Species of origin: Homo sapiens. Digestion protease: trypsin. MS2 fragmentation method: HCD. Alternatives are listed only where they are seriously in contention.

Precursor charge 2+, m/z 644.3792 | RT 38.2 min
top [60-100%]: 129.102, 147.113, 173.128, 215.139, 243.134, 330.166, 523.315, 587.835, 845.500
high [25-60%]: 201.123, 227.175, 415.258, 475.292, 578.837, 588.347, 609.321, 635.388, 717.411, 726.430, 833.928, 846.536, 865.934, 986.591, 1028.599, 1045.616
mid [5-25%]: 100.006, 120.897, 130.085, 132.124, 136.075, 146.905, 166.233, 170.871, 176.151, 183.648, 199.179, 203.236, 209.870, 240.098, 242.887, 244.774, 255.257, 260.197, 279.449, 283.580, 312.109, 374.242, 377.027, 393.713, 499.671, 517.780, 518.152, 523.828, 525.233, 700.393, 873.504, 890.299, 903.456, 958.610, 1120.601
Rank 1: LESIKEITNLK (confidence 0.99)
PTMs: none
Theoretical neutral mass: 1286.7446 Da
Intensity explained: 57%
Source protein: Early endosome antigen 1 (EEA1, Q15075)
Position in protein: 1152-1162
Assignments:
| m/z | ion |
|---|---|
| 129.102 | y1-H2O |
| 130.085 | y1-NH3 |
| 147.113 | y1 |
| 173.128 | internal SI-CO |
| 201.123 | internal SI |
| 215.139 | a2 |
| 243.134 | b2 |
| 260.197 | y2 |
| 330.166 | b3 |
| 374.242 | y3 |
| 475.292 | y4 |
| 523.315 | y9++ |
| 578.837 | y10-H2O++ |
| 587.835 | y10++ |
| 700.393 | b6 |
| 717.411 | y6 |
| 845.500 | y7 |
| 958.610 | y8 |
| 1028.599 | y9-NH3 |
| 1045.616 | y9 |